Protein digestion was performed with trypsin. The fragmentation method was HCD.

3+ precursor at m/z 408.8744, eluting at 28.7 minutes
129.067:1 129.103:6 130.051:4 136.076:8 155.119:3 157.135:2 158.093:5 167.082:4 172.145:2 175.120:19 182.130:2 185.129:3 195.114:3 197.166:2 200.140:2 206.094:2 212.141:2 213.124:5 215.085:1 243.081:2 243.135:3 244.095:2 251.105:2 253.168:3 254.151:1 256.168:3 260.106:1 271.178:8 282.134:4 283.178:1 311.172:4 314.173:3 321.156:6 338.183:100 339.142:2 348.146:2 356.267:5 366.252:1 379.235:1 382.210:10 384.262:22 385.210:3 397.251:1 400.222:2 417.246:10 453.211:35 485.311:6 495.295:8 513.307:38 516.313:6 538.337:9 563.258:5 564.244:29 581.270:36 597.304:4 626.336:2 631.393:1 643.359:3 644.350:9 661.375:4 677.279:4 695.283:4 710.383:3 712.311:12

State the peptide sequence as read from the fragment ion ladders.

The 3+ precursor at m/z 408.8744 corresponds to a neutral mass of 1223.601 Da.

Stepping through the y ions from the C-terminus, beginning from water plus a proton (19.018):
y1 175.120: +156.102 = R
y2 338.183: +163.063 = Y
y3 453.211: +115.028 = perhaps D
y4 581.270: +128.059 = Q
y5 712.311: +131.041 = M
MH+ - last y ion: 512.30 = unidentified residues

Reading the b ions from the N-terminus, with a proton (1.007) as the start:
b2 200.140: +199.133 = a mass that would fit A + K
b3 271.178: +71.038 = A
b4 384.262: +113.084 = L/I
b5 513.307: +129.045 = E
b6 644.350: +131.043 = M

Partial sequence: [199.133]ALEMQ[115.028]YR. I and L are not distinguished.

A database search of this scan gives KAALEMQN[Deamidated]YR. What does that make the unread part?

KA accounts for the 199.133 gap (calc. 199.132).
N[Deamidated] accounts for the 115.028 gap (calc. 115.027).
The whole peptide comes to 1223.597 Da, against 1223.601 measured.

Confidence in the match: 99%
Matched peaks:
136.08 Imm-Y
157.14 int AL-CO
158.09 y1-NH3
172.15 a2
175.12 y1
182.13 b2-H2O
185.13 int AL
200.14 b2
243.14 int LE
244.10 int QN[Deamidated]
253.17 b3-H2O
254.15 b3-NH3
256.17 int AAL
260.11 int MQ
271.18 b3
314.17 int ALE
321.16 y2-NH3
338.18 y2
348.15 y5-NH3 2+
356.27 a4
366.25 b4-H2O
384.26 b4
385.21 int AALE
453.21 y3
485.31 a5
495.30 b5-H2O
513.31 b5
563.26 y4-H2O
564.24 y4-NH3
581.27 y4
626.34 b6-H2O
644.35 b6
695.28 y5-NH3
712.31 y5